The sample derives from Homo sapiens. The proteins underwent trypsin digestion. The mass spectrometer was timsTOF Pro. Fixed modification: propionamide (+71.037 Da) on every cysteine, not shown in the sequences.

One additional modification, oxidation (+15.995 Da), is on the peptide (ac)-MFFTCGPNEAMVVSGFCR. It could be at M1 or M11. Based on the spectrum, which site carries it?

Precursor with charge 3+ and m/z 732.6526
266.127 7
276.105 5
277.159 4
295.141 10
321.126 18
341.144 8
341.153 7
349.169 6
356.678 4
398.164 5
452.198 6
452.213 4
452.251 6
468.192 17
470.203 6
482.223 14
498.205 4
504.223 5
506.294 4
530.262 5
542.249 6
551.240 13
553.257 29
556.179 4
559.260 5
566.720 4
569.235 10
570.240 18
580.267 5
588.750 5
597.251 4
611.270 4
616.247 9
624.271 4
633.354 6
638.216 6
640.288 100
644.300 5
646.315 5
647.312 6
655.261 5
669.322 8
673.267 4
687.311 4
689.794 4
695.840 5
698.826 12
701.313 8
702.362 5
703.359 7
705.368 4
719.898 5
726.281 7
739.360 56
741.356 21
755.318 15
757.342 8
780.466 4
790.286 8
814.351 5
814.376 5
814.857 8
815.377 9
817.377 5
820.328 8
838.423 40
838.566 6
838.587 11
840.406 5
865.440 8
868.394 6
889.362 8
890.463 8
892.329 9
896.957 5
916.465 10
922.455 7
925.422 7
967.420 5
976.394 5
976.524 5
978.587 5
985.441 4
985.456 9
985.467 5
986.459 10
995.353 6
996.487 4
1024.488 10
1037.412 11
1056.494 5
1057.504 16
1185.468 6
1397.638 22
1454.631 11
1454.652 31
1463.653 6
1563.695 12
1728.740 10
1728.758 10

The site that agrees with b2 at 321.126, b3 at 468.192 and y12 2+ at 698.826 is M11 and not M1. M11 carries the modification: (ac)-MFFTCGPNEAM(ox)VVSGFCR.

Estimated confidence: firm, 99%
Fragment matches:
b2: 321.13
internal-PNE: 341.14
y2: 349.17
internal-GPNE: 398.16
b3: 468.19
b4-H2O: 551.24
y4: 553.26
b4: 569.24
internal-FFTC: 570.24
y5: 640.29
y12 2+: 698.83
y6: 739.36
y14 2+: 814.35
y14 2+ M+1: 814.86
y7: 838.42
y8: 985.46
y8 M+1: 986.46
y9: 1056.49
y14-CH4SO: 1563.70
y15: 1728.76